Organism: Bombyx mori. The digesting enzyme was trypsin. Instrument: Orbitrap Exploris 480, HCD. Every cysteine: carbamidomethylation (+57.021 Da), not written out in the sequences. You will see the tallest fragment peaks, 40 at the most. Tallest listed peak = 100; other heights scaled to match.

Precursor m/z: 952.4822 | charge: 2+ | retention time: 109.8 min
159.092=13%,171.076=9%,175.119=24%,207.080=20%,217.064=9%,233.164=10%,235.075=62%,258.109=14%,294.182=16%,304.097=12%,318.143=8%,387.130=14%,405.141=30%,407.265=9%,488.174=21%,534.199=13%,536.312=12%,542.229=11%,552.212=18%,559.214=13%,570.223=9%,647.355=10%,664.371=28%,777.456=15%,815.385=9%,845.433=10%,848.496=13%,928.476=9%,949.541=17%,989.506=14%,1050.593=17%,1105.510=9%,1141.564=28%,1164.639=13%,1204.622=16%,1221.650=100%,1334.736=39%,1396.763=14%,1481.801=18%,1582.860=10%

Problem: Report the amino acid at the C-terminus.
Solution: That is lysine (K).

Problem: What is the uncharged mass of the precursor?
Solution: 1902.950 Da, i.e. (m/z − 1.00728) × 2.

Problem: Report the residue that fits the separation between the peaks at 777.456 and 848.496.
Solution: The spacing comes out at 71.040. That corresponds to alanine (A), residue mass 71.037.

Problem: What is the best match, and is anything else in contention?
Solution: M[+15.9949]SSTFIGNTTAIQELFK
Reliability: very strong, 99%

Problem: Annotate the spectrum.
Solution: b2-CH4SO = 171.076, a2 = 207.080, b2-H2O = 217.064, b2 = 235.075, b3-CH4SO = 258.109, y2 = 294.182, b3-H2O = 304.097, b4-H2O = 405.141, y3 = 407.265, y4 = 536.312, a5 = 542.229, b5-H2O = 552.212, b5 = 570.223, y5-NH3 = 647.355, y5 = 664.371, y6 = 777.456, y7 = 848.496, y8 = 949.541, y9 = 1050.593, y10 = 1164.639, y11-NH3 = 1204.622, y11 = 1221.650, y12 = 1334.736, y13 = 1481.801, y14 = 1582.860

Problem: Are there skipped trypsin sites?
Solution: No site was missed.

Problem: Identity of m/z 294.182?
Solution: That peak, m/z 294.182, is y2: the last 2 residues (FK), charge 1+.